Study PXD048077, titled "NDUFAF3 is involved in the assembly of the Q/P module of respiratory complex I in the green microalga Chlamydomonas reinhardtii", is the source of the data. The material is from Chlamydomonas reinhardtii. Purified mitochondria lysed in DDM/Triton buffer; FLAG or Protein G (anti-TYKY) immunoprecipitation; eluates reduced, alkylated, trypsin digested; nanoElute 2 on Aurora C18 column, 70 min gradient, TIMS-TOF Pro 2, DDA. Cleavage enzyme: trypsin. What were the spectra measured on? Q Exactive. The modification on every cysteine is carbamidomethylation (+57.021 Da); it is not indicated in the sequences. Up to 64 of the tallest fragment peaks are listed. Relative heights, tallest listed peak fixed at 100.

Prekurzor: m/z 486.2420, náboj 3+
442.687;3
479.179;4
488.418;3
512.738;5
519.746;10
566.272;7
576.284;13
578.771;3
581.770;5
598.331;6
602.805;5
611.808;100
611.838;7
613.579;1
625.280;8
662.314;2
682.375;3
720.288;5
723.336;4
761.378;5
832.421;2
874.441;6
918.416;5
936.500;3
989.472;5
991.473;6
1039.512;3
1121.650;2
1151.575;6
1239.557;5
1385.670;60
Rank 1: AYALRQEFEDSK
Confidence: highly likely
Elemental formula: C64H97N17O22; Monoisotopic mass: 1455.6994 Da; Intensity explained: 69%; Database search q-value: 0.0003; Protein: NADH dehydrogenase [ubiquinone] 1 beta subcomplex subunit 9 (CHLRE_11g467668v5, Q6UKY8); Residues: 40-51
Assigned peaks:
y10(2+) 611.808
y11 1385.670
y9(2+) 576.284
y8(2+) 519.746
y5 625.280
y9 1151.575
y10-H2O(2+) 602.805
int. FEDS 479.179
b7 832.421